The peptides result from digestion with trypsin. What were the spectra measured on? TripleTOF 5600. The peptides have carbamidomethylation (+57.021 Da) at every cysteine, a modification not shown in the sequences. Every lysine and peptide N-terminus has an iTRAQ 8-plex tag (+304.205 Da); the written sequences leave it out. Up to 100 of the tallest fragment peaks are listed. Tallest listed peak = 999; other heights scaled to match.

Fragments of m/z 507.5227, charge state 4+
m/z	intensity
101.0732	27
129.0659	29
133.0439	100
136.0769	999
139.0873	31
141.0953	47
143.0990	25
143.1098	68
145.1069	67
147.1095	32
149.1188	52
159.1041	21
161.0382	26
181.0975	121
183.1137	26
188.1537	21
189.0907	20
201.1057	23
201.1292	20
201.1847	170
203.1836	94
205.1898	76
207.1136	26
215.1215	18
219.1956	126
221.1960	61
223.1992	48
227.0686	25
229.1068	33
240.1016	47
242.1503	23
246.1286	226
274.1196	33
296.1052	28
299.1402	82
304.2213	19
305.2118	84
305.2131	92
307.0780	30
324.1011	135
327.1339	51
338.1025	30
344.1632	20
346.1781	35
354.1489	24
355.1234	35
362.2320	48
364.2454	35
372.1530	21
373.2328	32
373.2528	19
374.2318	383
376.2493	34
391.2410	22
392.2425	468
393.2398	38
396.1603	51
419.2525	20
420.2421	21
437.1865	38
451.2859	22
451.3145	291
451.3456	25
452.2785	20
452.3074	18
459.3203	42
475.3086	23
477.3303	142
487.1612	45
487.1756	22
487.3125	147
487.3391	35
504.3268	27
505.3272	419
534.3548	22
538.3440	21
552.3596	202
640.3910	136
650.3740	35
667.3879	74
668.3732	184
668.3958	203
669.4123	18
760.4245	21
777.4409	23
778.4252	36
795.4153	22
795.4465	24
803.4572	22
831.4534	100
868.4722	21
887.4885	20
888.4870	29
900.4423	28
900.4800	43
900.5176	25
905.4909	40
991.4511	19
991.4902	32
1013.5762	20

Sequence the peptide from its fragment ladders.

A precursor at m/z 507.5227 with charge 4+ means a neutral mass of 2026.062 Da.

y ladder from the C-terminus, baseline water + proton = 19.018:
y1 451.3145: +432.2967 = K(+304.21)
y2 552.3596: +101.0451 = T
y3 667.3879: +115.0283 = D
y4 795.4465: +128.0586 = Q
Gap between the last y ion and the whole peptide (MH+): 1231.62 = unidentified residues

From the N-terminus, the b series, with one proton (1.007) as its origin:
b1 392.2425: +391.2352 = S with the terminal +304.21
b2 505.3272: +113.0847 = L/I
b3 668.3958: +163.0686 = Y
b4 831.4534: +163.0576 = Y
b5 991.4902: +160.0368 = C(+57.02)

b 991.4902 plus y 795.4465 differs from the neutral mass plus two protons by 241.14 = a gap consistent with L/I + Q

Reading, N- to C-terminus: SLYYC(241.14 Da)QDTK (unresolved stretches are given as masses). L = Leu or Ile.

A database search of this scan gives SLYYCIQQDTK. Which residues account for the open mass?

241.14 Da is IQ, whose residues add up to 241.143.
Peptide mass: 2026.065 Da (calculated).

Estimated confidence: 99%
Fragment matches: 136.08 imm(Y) | 392.24 b1 | 505.33 b2 | 451.31 y1 | 668.40 b3 | 552.36 y2 | 487.31 b2-H2O | 477.33 a2 | 640.39 a3 | 324.10 int YC | 133.04 imm(C(cam)) | 831.45 b4 | 305.21 intact tag | 667.39 y3 | 327.13 int YY | 487.16 int YYC | 905.49 y5-H2O | 437.19 int YCI | 778.43 y4-NH3 | 364.25 a1 | 650.37 b3-H2O | 274.12 int CI | 991.49 b5 | 296.11 int YC-CO | 795.45 y4 | 242.15 int IQ | 777.44 y4-H2O | 803.46 a4 | 534.35 y2-H2O